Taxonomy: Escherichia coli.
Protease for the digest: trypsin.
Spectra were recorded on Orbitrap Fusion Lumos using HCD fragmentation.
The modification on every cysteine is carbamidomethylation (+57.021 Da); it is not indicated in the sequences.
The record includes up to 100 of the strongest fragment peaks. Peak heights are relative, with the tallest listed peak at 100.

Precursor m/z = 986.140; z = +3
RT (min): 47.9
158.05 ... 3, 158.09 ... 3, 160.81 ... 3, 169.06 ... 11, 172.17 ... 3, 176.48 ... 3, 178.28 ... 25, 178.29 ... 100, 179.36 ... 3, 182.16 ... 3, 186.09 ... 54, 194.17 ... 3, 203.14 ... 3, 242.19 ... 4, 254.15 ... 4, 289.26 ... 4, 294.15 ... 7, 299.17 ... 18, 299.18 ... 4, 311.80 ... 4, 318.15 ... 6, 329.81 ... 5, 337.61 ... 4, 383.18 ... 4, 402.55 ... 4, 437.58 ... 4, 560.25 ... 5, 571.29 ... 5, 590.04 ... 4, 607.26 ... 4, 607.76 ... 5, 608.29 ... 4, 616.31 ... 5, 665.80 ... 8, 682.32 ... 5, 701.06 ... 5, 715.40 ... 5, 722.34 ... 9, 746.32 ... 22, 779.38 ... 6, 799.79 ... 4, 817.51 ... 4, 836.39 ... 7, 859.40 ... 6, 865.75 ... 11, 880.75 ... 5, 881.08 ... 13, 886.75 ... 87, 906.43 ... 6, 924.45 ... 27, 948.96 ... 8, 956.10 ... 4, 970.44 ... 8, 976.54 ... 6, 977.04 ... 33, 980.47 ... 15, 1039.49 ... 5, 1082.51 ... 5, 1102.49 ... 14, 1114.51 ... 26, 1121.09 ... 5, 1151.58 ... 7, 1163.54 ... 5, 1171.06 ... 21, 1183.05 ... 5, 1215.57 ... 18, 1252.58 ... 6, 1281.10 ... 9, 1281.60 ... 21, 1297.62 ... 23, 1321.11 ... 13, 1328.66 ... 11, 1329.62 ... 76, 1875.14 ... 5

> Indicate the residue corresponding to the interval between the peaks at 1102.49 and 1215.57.
Gap 113.08: leucine or isoleucine (L/I), residue mass 113.08.

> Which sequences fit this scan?
ANLPGYLGNCHSSGTVILDQLGEEHM(+15.99)K - 99%

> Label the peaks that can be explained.
y2 (294.15), y4 (560.25), y6 (746.32), y7 (859.40), y9 (1102.49), y10 (1215.57), y10++ (608.29), y11 (1328.66), y17++ (948.96), y20++ (1114.51), y21++ (1171.06), y22++ (1252.58), y23++ (1281.10), y24++ (1329.62), y24+++ (886.75), y25+++ (924.45), b2 (186.09), b3 (299.17), b6 (616.31), y6-CH4SO (682.32), y8-NH3 (970.44), y10-CH4SO (1151.58), y20-CH4SO++ (1082.51), y24-CH4SO++ (1297.62), y24-NH3++ (1321.11), b2-NH3 (169.06), a2 (158.09), parent-NH3+++ (980.47), int(PGY) (318.15), y23++ isotope (1281.60)